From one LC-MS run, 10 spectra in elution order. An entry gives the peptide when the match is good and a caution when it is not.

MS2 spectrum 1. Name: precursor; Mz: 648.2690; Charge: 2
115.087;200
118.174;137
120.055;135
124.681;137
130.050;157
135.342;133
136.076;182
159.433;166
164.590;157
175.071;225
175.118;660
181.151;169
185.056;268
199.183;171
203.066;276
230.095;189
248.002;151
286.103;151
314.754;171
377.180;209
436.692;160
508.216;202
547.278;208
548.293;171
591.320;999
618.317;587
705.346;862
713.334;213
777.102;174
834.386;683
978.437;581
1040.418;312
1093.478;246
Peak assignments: a2 175.071; y1 175.118; b2-H2O 185.056; b2 203.066; y3 377.180; y5 547.278; y6 618.317; y7 705.346; y8 834.386; y10 978.437; y11 1093.478
Leading candidate: DSDGSESAGLSDR
Match confidence: firm
Alternative assignments: none in contention
Molecular formula: C48H78N16O26 | Precursor mass error: -3.0 ppm | Bonds covered: 8 of 12

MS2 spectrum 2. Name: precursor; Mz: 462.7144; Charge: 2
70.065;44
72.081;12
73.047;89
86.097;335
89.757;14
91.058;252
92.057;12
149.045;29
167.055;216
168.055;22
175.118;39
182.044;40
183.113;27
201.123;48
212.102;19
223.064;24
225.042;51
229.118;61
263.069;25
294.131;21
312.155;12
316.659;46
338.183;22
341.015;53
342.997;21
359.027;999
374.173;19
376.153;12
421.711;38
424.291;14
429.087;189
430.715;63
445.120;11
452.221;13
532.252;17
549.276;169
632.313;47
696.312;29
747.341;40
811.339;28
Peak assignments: immonium L/I 86.097; y1 175.118; a2 201.123; b2 229.118; b3-CH4SO 312.155; b3 376.153; parent-CH4SO(2+) 430.715; y4-NH3 532.252; y4 549.276; y5-CH4SO 632.313; y5 696.312; y6-CH4SO 747.341; y6 811.339
Leading candidate: LDM[Oxidation]NM[Oxidation]LR
Match confidence: speculative
Alternative assignments: none in contention

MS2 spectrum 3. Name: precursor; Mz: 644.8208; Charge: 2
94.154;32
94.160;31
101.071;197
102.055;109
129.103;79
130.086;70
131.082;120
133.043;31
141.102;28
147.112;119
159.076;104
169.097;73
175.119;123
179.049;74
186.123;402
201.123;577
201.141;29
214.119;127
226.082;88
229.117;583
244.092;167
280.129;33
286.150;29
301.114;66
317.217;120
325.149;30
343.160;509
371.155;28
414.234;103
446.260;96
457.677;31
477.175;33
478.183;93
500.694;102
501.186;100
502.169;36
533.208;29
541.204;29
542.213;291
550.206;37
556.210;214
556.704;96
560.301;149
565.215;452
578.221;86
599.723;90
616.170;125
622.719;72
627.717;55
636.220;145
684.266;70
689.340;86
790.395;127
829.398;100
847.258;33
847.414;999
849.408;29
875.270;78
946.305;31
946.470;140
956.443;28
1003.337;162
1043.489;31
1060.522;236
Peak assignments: immonium E 102.055; y1-H2O 129.103; y1-NH3 130.086; int. GT-CO 131.082; y1 147.112; int. GT 159.076; int. NV-CO 186.123; a2 201.123; int. NV 214.119; int. EN-H2O 226.082; b2 229.117; int. EN 244.092; int. NEG 301.114; y3 317.217; b3-H2O 325.149; b3 343.160; y4 446.260; y5 560.301; y6 689.340; y7 790.395; y8-H2O 829.398; y8 847.414; y9 946.470; y10-NH3 1043.489; y10 1060.522
Leading candidate: VENVGTENEGIK
Match confidence: firm
Alternative assignments: none in contention
Molecular formula: C53H89N15O22 | Precursor mass error: -2.8 ppm | Bonds covered: 9 of 11 | Protein match: Putative cuticle protein (BmorCPR41, C0H6N3) | Taxon: Bombyx mori

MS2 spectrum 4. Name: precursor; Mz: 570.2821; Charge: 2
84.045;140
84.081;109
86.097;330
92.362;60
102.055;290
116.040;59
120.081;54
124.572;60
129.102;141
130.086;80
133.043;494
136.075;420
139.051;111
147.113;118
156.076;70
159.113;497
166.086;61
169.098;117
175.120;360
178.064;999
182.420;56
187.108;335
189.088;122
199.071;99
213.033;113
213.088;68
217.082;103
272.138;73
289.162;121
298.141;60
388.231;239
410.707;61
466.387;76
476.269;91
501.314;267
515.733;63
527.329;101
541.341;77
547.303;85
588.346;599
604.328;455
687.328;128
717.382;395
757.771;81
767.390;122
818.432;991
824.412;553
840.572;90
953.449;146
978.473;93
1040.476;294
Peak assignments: immonium E-H2O 84.045; immonium K-NH3 84.081; immonium E 102.055; y1-H2O 129.102; y1-NH3 130.086; immonium Y 136.075; y1 147.113; a2 159.113; b2-H2O 169.098; b2 187.108; b3-H2O 298.141; y4 476.269; y5 547.303; y6 604.328; y7 767.390; y8 824.412; y9 953.449; y10 1040.476
Leading candidate: VSEGYGAETVK
Match confidence: firm
Alternative assignments: none in contention
Molecular formula: C49H78N12O19 | Precursor mass error: -0.9 ppm | Bonds covered: 8 of 10 | Protein match: Larval cuticle protein LCP-22 (LCP22, O02388) | Taxon: Bombyx mori

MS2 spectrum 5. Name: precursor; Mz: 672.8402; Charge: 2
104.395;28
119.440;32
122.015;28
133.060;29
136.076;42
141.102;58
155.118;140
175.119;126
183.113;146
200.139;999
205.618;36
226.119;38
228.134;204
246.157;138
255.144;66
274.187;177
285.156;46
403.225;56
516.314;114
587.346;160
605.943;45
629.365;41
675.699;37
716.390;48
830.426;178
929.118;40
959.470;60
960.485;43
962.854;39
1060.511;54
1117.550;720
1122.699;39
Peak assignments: y1 175.119; a2 200.139; b2 228.134; y2 274.187; b3 285.156; y3 403.225; y4 516.314; y5 587.346; y6 716.390; y7 830.426; y8 959.470; y9 1060.511; y10 1117.550
Leading candidate: NIGTENEALEVR
Match confidence: firm
Alternative assignments: none in contention
Molecular formula: C55H93N17O22 | Precursor mass error: -1.7 ppm | Bonds covered: 10 of 11 | Protein match: LCP18 (692371, O96052) | Taxon: Bombyx mori

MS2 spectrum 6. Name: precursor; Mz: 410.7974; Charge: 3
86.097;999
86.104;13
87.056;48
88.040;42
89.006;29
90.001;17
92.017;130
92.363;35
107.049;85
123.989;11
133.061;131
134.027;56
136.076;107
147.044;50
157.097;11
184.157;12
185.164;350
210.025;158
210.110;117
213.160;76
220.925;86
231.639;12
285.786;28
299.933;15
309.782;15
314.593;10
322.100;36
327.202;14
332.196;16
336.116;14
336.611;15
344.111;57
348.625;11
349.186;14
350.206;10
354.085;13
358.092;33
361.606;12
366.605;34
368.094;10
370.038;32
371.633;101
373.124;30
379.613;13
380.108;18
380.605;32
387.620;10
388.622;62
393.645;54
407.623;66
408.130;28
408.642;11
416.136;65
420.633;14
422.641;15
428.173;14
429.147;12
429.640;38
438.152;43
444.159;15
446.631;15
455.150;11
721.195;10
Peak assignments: none
Leading candidate: no reliable match

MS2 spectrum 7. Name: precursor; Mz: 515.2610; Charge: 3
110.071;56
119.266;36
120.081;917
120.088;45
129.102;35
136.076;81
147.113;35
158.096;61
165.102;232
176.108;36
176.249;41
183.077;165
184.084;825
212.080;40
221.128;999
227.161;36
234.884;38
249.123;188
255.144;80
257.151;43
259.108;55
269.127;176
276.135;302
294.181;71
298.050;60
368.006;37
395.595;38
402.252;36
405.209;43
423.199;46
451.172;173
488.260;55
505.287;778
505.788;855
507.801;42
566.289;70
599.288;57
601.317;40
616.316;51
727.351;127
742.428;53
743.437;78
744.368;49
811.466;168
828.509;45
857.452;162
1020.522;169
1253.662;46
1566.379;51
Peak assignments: immonium H 110.071; immonium F 120.081; y1-H2O 129.102; immonium Y 136.076; y1 147.113; a2 221.128; b2 249.123; y2 294.181; int. QYL 405.209; int. FFQ 423.199; y4 488.260; y9-NH3(2+) 566.289; y5-NH3 599.288; y5 616.316; y6-NH3 727.351; y6 744.368; y7 857.452; y8 1020.522
Leading candidate: TFFQYLQQGHFK
Match confidence: firm
Alternative assignments: none in contention
Molecular formula: C75H102N18O18 | Precursor mass error: -0.5 ppm | Bonds covered: 8 of 11

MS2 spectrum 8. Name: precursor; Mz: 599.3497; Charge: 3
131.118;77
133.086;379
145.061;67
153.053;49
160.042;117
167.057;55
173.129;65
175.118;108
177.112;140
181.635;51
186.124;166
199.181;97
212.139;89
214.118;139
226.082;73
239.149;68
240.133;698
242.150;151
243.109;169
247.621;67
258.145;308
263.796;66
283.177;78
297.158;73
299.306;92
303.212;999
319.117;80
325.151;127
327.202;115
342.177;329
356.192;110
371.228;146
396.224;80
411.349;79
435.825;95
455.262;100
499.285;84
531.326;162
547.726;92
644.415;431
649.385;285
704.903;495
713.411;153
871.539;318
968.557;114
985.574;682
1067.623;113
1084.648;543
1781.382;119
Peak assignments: b2 145.061; y1 175.118; int. NV-CO 186.124; int. NV 214.118; b3-H2O 240.133; int. IQ 242.150; int. QN 243.109; b3 258.145; y2 303.212; int. QNV 342.177; int. IQN 356.192; b4 371.228; int. IQNV 455.262; b5 499.285; y4 531.326; y5 644.415; y11(2+) 649.385; y12-NH3(2+) 704.903; y12(2+) 713.411; y7 871.539; y8-NH3 968.557; y8 985.574; y9-NH3 1067.623; y9 1084.648
Leading candidate: GSIIQNVVNNLIIDKR
Match confidence: firm
Alternative assignments: none in contention
Molecular formula: C78H138N24O24 | Precursor mass error: -2.4 ppm | Bonds covered: 11 of 15

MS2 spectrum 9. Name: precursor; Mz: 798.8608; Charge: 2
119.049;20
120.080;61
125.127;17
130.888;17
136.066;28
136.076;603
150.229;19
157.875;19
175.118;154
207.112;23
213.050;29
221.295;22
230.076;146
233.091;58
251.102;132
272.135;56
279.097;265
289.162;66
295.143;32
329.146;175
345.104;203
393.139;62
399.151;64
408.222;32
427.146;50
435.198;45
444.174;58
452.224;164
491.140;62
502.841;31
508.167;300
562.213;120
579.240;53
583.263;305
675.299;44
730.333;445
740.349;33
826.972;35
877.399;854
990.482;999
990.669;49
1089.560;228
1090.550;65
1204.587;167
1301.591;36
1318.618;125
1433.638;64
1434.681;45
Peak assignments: immonium F 120.080; immonium Y 136.076; y1 175.118; int. DN 230.076; a2 251.102; y2-NH3 272.135; b2 279.097; y2 289.162; int. FF 295.143; int. NDV 329.146; int. DND 345.104; b3 393.139; y3-NH3 435.198; int. DNDV 444.174; y3 452.224; b4-NH3 491.140; b4 508.167; y4 583.263; y5 730.333; y6 877.399; y7 990.482; y8 1089.560; y9 1204.587; y10-NH3 1301.591; y10 1318.618; y11 1433.638
Leading candidate: YDNDVLFFMYNR
Match confidence: firm
Alternative assignments: none in contention
Molecular formula: C74H101N17O21S | Precursor mass error: -0.5 ppm | Bonds covered: 11 of 11

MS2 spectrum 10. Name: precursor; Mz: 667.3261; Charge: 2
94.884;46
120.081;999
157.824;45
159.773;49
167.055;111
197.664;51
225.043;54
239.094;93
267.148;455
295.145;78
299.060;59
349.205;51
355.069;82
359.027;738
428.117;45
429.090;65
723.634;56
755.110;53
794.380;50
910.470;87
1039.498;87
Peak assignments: immonium F 120.081; a2 267.148; b2 295.145; y3 349.205; y7 910.470; y8 1039.498
Leading candidate: FFELDWFTTK
Match confidence: good
Alternative assignments: none in contention
Molecular formula: C67H88N12O17 | Precursor mass error: -1.0 ppm | Bonds covered: 3 of 9

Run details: The sample is from Bombyx mori. Sample conditions: material: ancient cocoon; setting: archaeological, Bronze Age (about 2000 BCE). Digestion of the proteins employed trypsin. Spectra from Q Exactive, fragmentation method HCD.